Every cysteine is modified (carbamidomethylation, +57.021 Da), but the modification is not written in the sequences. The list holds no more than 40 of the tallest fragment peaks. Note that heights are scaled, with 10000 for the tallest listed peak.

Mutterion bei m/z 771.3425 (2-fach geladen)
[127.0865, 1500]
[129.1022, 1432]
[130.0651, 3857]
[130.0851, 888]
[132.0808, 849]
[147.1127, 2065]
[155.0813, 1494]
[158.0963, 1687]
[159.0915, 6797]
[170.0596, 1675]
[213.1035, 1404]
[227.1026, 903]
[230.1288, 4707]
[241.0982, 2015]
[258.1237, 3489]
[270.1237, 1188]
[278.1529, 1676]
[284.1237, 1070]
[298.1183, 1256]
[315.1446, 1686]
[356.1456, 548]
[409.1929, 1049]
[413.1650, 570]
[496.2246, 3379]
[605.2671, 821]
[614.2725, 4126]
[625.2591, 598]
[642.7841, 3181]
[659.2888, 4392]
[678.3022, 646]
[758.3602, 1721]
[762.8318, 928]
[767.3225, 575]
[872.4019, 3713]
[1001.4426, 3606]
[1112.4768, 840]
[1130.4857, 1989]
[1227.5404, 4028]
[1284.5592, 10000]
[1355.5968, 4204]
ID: WAGPEENVYSMMK
Match confidence: very strong
Precursor error: +0.9 ppm; Cleavages seen: 12 of 12; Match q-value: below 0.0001; Measured neutral mass: 1540.670 Da; Order not fixed by the main ion series: none
Labelled peaks: y11 at 1284.5592 | Imm-W at 159.0915 | a2 at 230.1288 | y5 at 659.2888 | y12 at 1355.5968 | y10^2 at 614.2725 | y10 at 1227.5404 | y7 at 872.4019 | y8 at 1001.4426 | b2 at 258.1237 | y4 at 496.2246 | y11^2 at 642.7841 | y1 at 147.1127 | y9 at 1130.4857 | y6 at 758.3602 | b3 at 315.1446 | y2 at 278.1529 | int GP-CO at 127.0865 | int GP at 155.0813 | y1-H2O at 129.1022 | int GPE at 284.1237 | y3 at 409.1929 | prec-NH3^2 at 762.8318 | int PE at 227.1026 | y1-NH3 at 130.0851 | y9-H2O at 1112.4768 | y10-H2O^2 at 605.2671 | y12^2 at 678.3022 | int GPEE at 413.1650 | int PEE at 356.1456

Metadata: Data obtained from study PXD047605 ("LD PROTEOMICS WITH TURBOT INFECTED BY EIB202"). The biological source of the sample is Scophthalmus maximus. Conditions of this sample: material: liver lipid droplets; time: 48 hours post-injection; treatment: PBS injection (control). For digestion, trypsin was used. Instrument: Q Exactive HF (fragmentation by HCD).